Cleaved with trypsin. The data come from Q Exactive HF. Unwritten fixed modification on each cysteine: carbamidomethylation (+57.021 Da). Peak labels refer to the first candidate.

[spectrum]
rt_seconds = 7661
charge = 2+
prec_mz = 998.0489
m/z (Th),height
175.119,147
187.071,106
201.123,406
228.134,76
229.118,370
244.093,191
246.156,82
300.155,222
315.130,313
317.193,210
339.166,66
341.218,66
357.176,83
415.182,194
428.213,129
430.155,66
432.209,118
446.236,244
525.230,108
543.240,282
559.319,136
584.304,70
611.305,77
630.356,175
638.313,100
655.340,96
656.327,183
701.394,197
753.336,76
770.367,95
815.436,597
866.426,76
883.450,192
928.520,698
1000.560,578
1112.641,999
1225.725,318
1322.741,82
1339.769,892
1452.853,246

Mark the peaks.
| m/z | ion |
|---|---|
| 175.119 | y1 |
| 187.071 | int. AD |
| 201.123 | a2 |
| 228.134 | int. IN |
| 229.118 | b2 |
| 244.093 | int. DQ |
| 246.156 | y2 |
| 300.155 | b3 |
| 315.130 | int. ADQ |
| 317.193 | y3 |
| 341.218 | int. INL |
| 357.176 | int. DQI |
| 415.182 | b4 |
| 428.213 | int. IADQ |
| 446.236 | y4 |
| 525.230 | b5-H2O |
| 543.240 | b5 |
| 559.319 | y5 |
| 630.356 | y6 |
| 638.313 | b6-H2O |
| 656.327 | b6 |
| 701.394 | y7 |
| 753.336 | b7-NH3 |
| 770.367 | b7 |
| 815.436 | y8 |
| 866.426 | b8-NH3 |
| 883.450 | b8 |
| 928.520 | y9 |
| 1112.641 | y11 |
| 1225.725 | y12 |
| 1322.741 | y13-NH3 |
| 1339.769 | y13 |
| 1452.853 | y14 |

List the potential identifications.
DIADQINLLALNAAIEAAR
How sure: 99%

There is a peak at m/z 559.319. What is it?
At m/z 559.319 the ion is y5, which denotes the last 5 residues (IEAAR), charge 1+.

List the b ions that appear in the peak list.
b2, b3, b4, b5, b6, b7 and b8.